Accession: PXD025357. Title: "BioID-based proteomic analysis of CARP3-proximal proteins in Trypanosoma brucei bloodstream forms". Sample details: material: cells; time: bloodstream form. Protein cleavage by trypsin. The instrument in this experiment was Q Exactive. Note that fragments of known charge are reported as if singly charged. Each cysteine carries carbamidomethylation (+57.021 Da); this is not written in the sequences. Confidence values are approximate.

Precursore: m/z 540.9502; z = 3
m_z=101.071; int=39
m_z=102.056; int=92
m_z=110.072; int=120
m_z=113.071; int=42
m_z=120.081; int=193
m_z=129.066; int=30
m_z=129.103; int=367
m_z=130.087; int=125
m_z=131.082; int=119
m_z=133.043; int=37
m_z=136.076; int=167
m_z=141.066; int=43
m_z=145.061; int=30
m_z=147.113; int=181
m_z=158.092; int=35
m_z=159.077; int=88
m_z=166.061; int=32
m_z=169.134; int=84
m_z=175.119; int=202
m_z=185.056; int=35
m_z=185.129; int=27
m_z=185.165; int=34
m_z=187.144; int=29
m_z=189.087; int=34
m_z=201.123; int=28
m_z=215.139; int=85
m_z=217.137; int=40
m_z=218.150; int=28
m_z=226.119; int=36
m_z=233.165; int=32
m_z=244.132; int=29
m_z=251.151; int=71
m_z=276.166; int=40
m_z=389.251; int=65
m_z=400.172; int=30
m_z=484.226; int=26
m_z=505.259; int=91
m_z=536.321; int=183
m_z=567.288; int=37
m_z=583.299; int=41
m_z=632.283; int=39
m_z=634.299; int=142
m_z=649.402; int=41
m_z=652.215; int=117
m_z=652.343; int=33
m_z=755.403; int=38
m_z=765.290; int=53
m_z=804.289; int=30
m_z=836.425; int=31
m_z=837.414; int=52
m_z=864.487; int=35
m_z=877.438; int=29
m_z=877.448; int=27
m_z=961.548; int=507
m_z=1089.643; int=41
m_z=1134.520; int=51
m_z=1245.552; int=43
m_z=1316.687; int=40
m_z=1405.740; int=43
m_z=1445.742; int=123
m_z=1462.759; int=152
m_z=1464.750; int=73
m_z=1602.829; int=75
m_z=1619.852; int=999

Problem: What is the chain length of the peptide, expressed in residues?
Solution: Length: 16 residues.

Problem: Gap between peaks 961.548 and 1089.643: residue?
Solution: The residue matching the gap of 128.095 is lysine (K), residue mass 128.095.

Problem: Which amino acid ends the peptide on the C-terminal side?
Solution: It is arginine (R).

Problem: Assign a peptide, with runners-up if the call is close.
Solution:
1. ASGSNDKPGSALFLTR [99%]

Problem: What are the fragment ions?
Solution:
* 120.081 = F immonium
* 131.082 = a2
* 141.066 = b2-H2O
* 158.092 = y1-NH3
* 159.077 = b2
* 175.119 = y1
* 276.166 = y2
* 389.251 = y3
* 536.321 = y4
* 649.402 = y5
* 864.487 = y8
* 961.548 = y9
* 1089.643 = y10
* 1405.740 = y13
* 1445.742 = y14-NH3
* 1462.759 = y14

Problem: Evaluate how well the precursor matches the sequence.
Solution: Calculated m/z: 540.9495; error: +1.3 ppm.

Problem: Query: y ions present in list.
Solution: y1, y2, y3, y4, y5, y8, y9, y10, y13 and y14.